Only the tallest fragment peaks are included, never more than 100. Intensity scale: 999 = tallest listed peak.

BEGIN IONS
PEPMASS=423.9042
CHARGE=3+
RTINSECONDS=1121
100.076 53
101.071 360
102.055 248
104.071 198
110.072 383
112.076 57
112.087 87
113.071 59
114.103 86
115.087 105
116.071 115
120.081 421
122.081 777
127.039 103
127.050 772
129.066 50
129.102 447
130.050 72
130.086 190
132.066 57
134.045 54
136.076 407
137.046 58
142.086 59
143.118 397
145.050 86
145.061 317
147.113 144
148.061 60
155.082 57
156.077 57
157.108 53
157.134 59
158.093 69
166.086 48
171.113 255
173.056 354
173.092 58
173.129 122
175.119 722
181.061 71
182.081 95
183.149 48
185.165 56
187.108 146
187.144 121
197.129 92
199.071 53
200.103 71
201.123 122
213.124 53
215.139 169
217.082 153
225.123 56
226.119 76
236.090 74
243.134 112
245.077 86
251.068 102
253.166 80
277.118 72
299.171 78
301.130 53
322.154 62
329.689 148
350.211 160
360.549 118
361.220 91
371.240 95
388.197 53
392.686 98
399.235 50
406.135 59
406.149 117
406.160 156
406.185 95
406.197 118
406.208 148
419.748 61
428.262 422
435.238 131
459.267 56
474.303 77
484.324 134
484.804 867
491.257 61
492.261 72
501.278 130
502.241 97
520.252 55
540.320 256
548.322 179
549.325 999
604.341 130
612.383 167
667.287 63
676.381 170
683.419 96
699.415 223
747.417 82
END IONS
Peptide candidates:
1. GDELRPQLK(+58.01)R	0.75
2. something unlisted	0.25
Neutral mass: 1268.691 Da
Explained peaks:
y8^2+: 549.33
y7^2+: 484.80
y1: 175.12
y6^2+: 428.26
immonium Q: 101.07
b2: 173.06
a2: 145.06
y8-H2O^2+: 540.32
immonium E: 102.06
y5: 699.42
y5^2+: 350.21
y2: 361.22
immonium R-NH3: 112.09
y3: 474.30
y1-NH3: 158.09
y6-NH3^2+: 419.75
y1-H2O: 157.11
int. ELR: 399.24

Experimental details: Canvas samples extracted in GuHCl/TCEP/CAA/Tris at 80°C, LysC then trypsin digestion, C18 stage-tip cleanup; nanoLC C18 77 min gradient, DDA on Q Exactive HF (pilot top12, main top10) or Q Exactive HF-X. Recorded for this sample: material: painting ground layer (canvas). Peptides were generated by digestion with trypsin. The instrument in this experiment was Q Exactive HF; ions were fragmented by HCD.